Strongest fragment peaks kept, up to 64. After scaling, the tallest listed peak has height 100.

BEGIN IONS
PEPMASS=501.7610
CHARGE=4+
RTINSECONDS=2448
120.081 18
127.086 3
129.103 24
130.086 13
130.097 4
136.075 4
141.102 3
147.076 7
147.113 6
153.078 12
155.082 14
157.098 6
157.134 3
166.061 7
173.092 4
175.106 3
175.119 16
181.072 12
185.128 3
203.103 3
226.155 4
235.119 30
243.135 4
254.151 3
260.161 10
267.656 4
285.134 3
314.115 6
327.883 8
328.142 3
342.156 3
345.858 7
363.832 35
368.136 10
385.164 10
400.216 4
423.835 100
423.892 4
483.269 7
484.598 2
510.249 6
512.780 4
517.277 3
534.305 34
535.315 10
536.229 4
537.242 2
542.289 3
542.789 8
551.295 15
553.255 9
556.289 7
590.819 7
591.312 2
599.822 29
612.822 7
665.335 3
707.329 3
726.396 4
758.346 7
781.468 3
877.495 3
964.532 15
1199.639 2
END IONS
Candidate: (+43.01)-HFGPAPGVPHSNTKPYVR [good, 90%]
Modifications: carbamylation on the N-terminus
Formula: C91H134N28O24
Monoisotopic mass: 2003.0126 Da
Error: +1.2 ppm
Matched intensity: 37%
Explained peaks: 175.119 (y1); 534.305 (y4); 267.656 (y4(2+)); 877.495 (y7); 964.532 (y8); 551.295 (y9(2+)); 599.822 (y10(2+)); 400.216 (y10(3+)); 726.396 (y13(2+)); 484.598 (y13(3+)); 181.072 (b1); 328.142 (b2); 385.164 (b3); 553.255 (b5); 707.329 (b7); 517.277 (y4-NH3); 542.289 (y9-H2O(2+)); 542.789 (y9-NH3(2+)); 590.819 (y10-H2O(2+)); 591.312 (y10-NH3(2+)); 153.078 (a1); 254.151 (int PGV); 537.242 (int PHSNT); 665.335 (int PHSNTK); 120.081 (F immonium); 136.075 (Y immonium)

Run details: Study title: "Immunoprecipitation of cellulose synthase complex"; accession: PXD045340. Sample species: Arabidopsis thaliana. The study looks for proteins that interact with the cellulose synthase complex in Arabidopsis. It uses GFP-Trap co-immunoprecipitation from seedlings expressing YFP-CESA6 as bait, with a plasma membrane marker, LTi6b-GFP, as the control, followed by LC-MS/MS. The sample: material: seedlings; genotype: expressing LTi6b-GFP; treatment: control bait LTi6b-GFP; time: 10 days old; extract: GFP-Trap immunoprecipitation, on-bead trypsin digest. Digested with trypsin. The instrument was Q Exactive, and the fragmentation method was HCD.